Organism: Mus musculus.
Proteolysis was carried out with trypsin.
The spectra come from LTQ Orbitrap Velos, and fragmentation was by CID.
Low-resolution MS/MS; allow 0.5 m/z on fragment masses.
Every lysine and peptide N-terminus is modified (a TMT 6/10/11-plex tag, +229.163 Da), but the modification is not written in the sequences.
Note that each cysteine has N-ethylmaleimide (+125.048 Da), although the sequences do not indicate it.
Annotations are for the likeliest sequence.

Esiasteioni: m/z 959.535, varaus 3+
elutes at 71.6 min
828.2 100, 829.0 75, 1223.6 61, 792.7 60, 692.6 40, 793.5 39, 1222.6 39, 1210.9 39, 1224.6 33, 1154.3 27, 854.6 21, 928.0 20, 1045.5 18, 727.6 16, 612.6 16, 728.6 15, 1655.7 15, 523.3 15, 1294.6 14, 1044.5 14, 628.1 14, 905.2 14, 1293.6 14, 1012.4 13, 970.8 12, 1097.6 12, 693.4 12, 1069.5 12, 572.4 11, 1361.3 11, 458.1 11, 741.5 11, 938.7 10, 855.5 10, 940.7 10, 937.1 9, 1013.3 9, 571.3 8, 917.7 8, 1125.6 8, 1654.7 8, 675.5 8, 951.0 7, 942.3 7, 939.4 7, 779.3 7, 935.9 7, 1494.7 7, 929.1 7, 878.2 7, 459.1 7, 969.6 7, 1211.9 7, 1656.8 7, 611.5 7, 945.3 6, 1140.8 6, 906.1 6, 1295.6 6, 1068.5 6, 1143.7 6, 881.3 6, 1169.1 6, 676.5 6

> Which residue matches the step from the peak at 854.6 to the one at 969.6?
A difference of 115.0 is observed; it matches aspartate (D), residue mass 115.0.

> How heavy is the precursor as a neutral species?
2875.583 Da, where the mass equals 3 times (m/z − 1.00728).

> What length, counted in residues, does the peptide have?
Peptide length = 23 residues.

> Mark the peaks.
b11²⁺ at 828.2, b10²⁺ at 792.7, b8²⁺ at 692.6, y12 at 1222.6, y8 at 854.6, b5²⁺ at 523.3, b5 at 1044.5, b7²⁺ at 628.1, b13²⁺ at 905.2, y13 at 1293.6, b15²⁺ at 1012.4, b17²⁺ at 1097.6, y4 at 458.1, y7 at 741.5, y8 M+1 at 855.5, y11 at 1125.6, b11 at 1654.7, y9 at 969.6

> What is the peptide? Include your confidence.
EKEAQPLEAEAPGVDLGILPEGR
Chance of being right: 99%

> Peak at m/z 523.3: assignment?
At m/z 523.3 the ion is b5²⁺, which denotes the first 5 residues (EKEAQ), charge 2+.

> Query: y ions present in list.
y4, y7, y8, y9, y11, y12 and y13.